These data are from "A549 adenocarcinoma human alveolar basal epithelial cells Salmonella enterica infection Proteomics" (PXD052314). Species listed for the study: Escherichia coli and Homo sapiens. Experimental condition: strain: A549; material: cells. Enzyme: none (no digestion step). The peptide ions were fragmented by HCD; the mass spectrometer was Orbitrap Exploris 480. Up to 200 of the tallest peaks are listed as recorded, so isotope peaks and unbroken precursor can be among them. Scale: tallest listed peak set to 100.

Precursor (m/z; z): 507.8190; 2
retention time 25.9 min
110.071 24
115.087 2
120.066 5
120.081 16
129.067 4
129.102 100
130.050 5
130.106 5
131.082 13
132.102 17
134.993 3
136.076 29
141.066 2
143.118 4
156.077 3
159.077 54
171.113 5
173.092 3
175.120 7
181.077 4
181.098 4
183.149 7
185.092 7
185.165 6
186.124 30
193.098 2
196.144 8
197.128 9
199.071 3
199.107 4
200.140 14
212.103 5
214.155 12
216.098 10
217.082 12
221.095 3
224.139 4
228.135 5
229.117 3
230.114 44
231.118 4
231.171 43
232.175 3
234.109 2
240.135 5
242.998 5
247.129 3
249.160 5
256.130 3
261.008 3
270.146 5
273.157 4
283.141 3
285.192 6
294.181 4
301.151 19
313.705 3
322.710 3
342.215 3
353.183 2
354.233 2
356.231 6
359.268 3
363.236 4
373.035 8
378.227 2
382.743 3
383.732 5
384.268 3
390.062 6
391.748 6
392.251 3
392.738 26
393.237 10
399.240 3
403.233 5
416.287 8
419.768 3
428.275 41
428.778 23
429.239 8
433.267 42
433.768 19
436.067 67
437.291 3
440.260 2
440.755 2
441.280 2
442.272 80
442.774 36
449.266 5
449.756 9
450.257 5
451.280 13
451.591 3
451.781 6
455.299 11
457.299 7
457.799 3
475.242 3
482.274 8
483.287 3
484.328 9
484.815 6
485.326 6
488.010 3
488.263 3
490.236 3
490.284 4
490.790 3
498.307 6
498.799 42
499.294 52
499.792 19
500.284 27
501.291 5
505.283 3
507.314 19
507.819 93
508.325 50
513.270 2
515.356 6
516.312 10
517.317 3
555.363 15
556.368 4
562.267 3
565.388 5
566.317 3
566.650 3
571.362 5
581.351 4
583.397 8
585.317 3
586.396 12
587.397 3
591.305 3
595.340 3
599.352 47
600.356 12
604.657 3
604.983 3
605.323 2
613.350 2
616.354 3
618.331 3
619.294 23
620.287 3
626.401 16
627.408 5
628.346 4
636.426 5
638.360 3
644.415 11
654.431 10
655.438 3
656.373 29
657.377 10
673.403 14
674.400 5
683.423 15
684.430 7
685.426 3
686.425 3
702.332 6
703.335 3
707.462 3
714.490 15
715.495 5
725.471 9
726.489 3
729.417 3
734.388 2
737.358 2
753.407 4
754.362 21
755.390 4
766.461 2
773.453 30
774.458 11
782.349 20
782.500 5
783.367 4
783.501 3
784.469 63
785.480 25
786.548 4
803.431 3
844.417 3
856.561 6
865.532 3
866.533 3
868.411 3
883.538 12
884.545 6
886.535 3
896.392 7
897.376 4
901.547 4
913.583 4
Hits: {"TGAAKAVGKVI": 0.50, "TGAAKAVGKVL": 0.50}
Observed mass: 1013.623 Da
Ions assigned (best match): a2+ 131.082, y1+ 132.102, b2-H2O+ 141.066, b2+ 159.077, b3-H2O+ 212.103, int AVG 228.135, b3+ 230.114, b3+ isotope 231.118, y2+ 231.171, y2+ isotope 232.175, a4+ 273.157, b4-H2O+ 283.141, int VGK 285.192, b4+ 301.151, int AAKA 342.215, int KAVG 356.231, y3+ 359.268, b9-H2O++ 383.732, b9++ 392.738, b9++ isotope 393.237, y4+ 416.287, b10-H2O++ 433.267, b10-H2O++ isotope 433.768, b10++ 442.272, b10++ isotope 442.774, y10++ 457.299, y10++ isotope 457.799, b6-H2O+ 482.274, b6+ 500.284, b6+ isotope 501.291, precursor++ 507.819, precursor++ isotope 508.325, y5+ 515.356, y6+ 586.396, y6+ isotope 587.397, b7+ 599.352, b7+ isotope 600.356, b8-H2O+ 638.360, b8+ 656.373, b8+ isotope 657.377, y7+ 714.490, y7+ isotope 715.495, b9-H2O+ 766.461, b9+ 784.469, y9+ 856.561, b10-H2O+ 865.532, b10-H2O+ isotope 866.533, b10+ 883.538, b10+ isotope 884.545, y10+ 913.583